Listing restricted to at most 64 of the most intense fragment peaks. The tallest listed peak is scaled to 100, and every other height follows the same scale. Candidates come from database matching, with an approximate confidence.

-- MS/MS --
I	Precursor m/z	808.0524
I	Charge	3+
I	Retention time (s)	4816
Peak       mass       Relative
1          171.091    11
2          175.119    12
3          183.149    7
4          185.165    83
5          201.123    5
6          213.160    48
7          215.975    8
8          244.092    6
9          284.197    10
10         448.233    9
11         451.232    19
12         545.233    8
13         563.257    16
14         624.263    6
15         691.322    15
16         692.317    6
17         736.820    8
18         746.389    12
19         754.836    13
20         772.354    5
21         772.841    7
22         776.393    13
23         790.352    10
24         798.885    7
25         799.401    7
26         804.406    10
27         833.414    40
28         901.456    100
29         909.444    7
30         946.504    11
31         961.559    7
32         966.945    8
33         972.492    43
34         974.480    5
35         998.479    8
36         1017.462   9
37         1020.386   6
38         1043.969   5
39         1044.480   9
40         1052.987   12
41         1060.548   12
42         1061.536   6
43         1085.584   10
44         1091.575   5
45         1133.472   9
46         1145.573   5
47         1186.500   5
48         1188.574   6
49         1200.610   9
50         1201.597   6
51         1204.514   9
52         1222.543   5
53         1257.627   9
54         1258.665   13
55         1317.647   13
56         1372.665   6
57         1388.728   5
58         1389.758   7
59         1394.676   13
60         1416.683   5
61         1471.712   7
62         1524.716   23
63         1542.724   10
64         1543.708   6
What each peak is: -
Possible peptides: unassigned

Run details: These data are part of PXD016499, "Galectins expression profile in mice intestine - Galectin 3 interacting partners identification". Sample origin: Mus musculus. Conditions of this sample: strain: C57BL/6; material: jejunum enterocytes. The proteins had been digested by trypsin. Fragmentation was carried out by HCD.